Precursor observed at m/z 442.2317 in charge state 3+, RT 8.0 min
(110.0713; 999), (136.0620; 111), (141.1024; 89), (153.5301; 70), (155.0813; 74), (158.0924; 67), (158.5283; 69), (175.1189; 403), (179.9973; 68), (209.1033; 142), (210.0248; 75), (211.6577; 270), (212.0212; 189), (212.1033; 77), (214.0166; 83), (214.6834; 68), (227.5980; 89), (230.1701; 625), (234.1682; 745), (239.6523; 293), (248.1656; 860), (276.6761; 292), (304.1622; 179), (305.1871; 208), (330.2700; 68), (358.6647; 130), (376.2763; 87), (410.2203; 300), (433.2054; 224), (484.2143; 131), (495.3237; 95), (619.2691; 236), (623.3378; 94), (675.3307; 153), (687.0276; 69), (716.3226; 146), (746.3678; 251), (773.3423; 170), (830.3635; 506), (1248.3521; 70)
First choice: (+229.16)-KHGGPADEER - 0.90; alternatively K(+229.16)HGGPADEER - 0.10
Mods: a TMT 6/10/11-plex tag on the N-terminus
Chemical formula: C52[13C]4H90N17[15N]O19
Calculated monoisotopic mass: 1323.6734 Da
Explained intensity: 65%
Cleavages seen: 8 of 9
From protein: Superoxide dismutase [Cu-Zn] (Sod1, P08228)
Location: 71-80
Species: Mus musculus
Order not shown by the fragments: A6-D7
Fragment annotation (best match):
(110.0713; 999) imm H, (136.0620; 111) ?, (141.1024; 89) ?, (153.5301; 70) ?, (155.0813; 74) int(GP), (158.0924; 67) y1-NH3, (158.5283; 69) ?, (175.1189; 403) y1, (179.9973; 68) ?, (209.1033; 142) ?, (210.0248; 75) ?, (211.6577; 270) ?, (212.0212; 189) ?, (212.1033; 77) int(GGP), (214.0166; 83) ?, (214.6834; 68) ?, (227.5980; 89) ?, (230.1701; 625) whole tag, (234.1682; 745) ?, (239.6523; 293) b2-NH3 2+, (248.1656; 860) b2 2+, (276.6761; 292) b3 2+, (304.1622; 179) y2, (305.1871; 208) b4 2+, (330.2700; 68) a1, (358.6647; 130) y6 2+, (376.2763; 87) ?, (410.2203; 300) ?, (433.2054; 224) y3, (484.2143; 131) y9 2+, (495.3237; 95) b2, (619.2691; 236) y5, (623.3378; 94) ?, (675.3307; 153) ?, (687.0276; 69) ?, (716.3226; 146) y6, (746.3678; 251) ?, (773.3423; 170) y7, (830.3635; 506) y8, (1248.3521; 70) ?

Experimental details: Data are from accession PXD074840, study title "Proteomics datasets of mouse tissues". The sample was prepared from Mus musculus. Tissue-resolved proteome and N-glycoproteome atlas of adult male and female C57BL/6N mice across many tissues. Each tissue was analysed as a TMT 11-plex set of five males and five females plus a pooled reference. Tissue lysis in RIPA, acetone precipitation, trypsin digestion, TMT11plex labelling, ZIC-HILIC glycopeptide enrichment; Vanquish Neo nanoLC, Orbitrap Exploris 240, DDA stepped HCD. Sample conditions: strain: C57BL/6N; sex: male and female mixed in TMT set. Digestion enzyme: trypsin. MS/MS on Orbitrap Exploris 240, fragmentation by HCD.